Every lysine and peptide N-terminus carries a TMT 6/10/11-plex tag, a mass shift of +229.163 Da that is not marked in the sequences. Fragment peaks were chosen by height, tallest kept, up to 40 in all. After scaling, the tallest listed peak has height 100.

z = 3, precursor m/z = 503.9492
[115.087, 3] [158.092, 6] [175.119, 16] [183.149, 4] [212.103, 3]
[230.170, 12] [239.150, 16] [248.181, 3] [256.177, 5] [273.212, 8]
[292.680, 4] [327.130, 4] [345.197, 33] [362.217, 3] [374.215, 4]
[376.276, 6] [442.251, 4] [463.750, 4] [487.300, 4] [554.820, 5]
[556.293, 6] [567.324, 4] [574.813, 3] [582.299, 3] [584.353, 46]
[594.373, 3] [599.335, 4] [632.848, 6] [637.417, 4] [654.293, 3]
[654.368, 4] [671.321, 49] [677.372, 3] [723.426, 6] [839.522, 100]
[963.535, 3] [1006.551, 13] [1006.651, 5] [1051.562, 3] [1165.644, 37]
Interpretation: DPNDVRPIQAR (secure, 99%)
Modified residues: only the fixed ones | Formula: C61[13C]4H109N20[15N]O20 | Precursor error: -0.3 ppm | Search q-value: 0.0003 | Neutral mass: 1508.826 Da
Peak assignments: 175.119 y1, 374.215 y3, 487.300 y4, 584.353 y5, 292.680 y5^2, 839.522 y7, 1165.644 y10, 345.197 b1, 442.251 b2, 556.293 b3, 671.321 b4, 463.750 b6^2, 632.848 b9^2, 158.092 y1-NH3, 567.324 y5-NH3, 723.426 y6-NH3, 362.217 y6-NH3^2, 1051.562 y9-NH3, 574.813 y10-NH3^2, 654.293 b4-NH3, 212.103 PN internal, 256.177 VR internal, 327.130 PND internal, 582.299 PNDVR internal, 230.170 intact tag

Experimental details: Sampled organism(s): Canis lupus familiaris. Sample details: strain: MDCK-II. Digestion protease: trypsin. MS used: Orbitrap Fusion Lumos.